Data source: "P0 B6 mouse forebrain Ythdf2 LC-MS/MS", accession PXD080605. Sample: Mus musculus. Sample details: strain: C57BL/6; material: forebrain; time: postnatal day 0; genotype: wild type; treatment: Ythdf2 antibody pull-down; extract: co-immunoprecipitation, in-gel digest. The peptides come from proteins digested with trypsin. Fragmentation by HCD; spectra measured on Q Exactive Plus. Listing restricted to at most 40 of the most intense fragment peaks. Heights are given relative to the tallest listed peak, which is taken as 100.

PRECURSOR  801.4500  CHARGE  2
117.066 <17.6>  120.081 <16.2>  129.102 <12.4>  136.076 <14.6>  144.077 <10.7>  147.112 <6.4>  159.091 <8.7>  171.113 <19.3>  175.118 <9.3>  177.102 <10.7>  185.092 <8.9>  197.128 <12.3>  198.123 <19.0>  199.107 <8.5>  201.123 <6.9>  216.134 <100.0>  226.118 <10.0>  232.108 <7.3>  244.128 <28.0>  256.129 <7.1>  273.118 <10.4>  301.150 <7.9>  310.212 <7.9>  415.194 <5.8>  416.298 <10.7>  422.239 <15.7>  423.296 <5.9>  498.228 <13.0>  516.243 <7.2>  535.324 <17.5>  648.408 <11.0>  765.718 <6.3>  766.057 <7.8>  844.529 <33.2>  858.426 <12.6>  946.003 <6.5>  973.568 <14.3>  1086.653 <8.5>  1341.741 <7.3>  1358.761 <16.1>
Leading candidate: (cam)-SVGNTIEPVILFQK
Est. probability: 0.65
Next best: another sequence or form, probability 0.35
Precursor neutral mass: 1600.885 Da
Peak labels: 117.066 = a1, 120.081 = imm F, 129.102 = y1-H2O, 147.112 = y1, 197.128 = internal-PV, 216.134 = a2, 226.118 = b2-H2O, 244.128 = b2, 273.118 = internal-GNT, 301.150 = b3, 310.212 = internal-PVI, 415.194 = b4, 422.239 = y3, 423.296 = internal-PVIL, 498.228 = b5-H2O, 516.243 = b5, 535.324 = y4, 648.408 = y5, 844.529 = y7, 973.568 = y8, 1086.653 = y9, 1341.741 = y12-NH3, 1358.761 = y12